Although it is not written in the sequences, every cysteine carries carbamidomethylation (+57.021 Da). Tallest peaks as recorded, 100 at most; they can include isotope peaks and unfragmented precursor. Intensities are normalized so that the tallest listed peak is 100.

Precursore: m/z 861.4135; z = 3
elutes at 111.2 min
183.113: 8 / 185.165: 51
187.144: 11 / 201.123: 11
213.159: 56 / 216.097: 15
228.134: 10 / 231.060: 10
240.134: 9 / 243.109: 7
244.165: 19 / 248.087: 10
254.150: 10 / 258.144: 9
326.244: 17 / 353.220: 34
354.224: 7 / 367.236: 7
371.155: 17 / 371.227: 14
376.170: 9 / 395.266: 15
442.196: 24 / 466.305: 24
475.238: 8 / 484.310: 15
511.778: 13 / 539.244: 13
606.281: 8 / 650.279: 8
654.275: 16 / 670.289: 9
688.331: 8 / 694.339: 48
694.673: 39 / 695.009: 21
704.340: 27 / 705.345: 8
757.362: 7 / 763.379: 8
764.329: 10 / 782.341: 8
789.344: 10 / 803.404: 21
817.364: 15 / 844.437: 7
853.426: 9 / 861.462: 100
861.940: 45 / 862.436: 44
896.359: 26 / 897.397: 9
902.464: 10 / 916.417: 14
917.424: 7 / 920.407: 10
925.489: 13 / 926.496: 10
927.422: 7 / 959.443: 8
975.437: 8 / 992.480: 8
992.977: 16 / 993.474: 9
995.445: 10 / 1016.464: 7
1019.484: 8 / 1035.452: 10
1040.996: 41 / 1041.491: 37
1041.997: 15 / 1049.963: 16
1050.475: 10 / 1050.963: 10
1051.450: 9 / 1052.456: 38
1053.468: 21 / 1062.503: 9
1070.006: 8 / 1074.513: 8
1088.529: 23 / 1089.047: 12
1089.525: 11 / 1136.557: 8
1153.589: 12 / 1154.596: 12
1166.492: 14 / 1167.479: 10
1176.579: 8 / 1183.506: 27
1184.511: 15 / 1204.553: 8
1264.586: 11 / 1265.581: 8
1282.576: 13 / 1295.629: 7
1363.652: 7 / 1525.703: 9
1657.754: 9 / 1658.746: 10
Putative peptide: VIISAPSADAPMFVMGVNQDKYDN
Estimated probability: 99%
Formula: C113H176N28O37S2
Theoretical neutral mass: 2581.2193 Da
Intensity explained: 37%
Bond coverage: 14 of 23
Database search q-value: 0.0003
Specificity: one end was not made by the enzyme
Stretches of unproven order: V1-I2, S4-A5, P6-A10, P11-M12, K21-Y22, D23-N24
Peak assignments: 185.165 = a2, 213.159 = b2, 231.060 = y2-NH3, 248.087 = y2, 326.244 = b3, 371.155 = internal PSAD, 376.170 = internal PMF, 395.266 = b4-H2O, 442.196 = internal PSADA, 466.305 = b5-H2O, 475.238 = internal PMFV, 484.310 = b5, 539.244 = y4, 606.281 = internal PMFVM, 654.275 = y5, 764.329 = y6-H2O, 782.341 = y6, 896.359 = y7, 925.489 = b10, 926.496 = b10+i, 995.445 = y8, 1035.452 = y9-NH3, 1049.963 = y19^2, 1052.456 = y9, 1053.468 = y9+i, 1153.589 = b12, 1154.596 = b12+i, 1166.492 = y10-NH3, 1183.506 = y10, 1184.511 = y10+i, 1264.586 = y11-H2O, 1265.581 = y11-H2O+i, 1282.576 = y11, 1657.754 = y14, 1658.746 = y14+i

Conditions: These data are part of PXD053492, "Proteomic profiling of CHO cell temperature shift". Biological source: Cricetulus griseus. Sample conditions: strain: CHO-K1 (monoclonal antibody producing); material: cells; medium: SFM-II; treatment: temperature shift to 31 °C. Proteolytic enzyme: trypsin. These are HCD spectra acquired on Orbitrap Eclipse.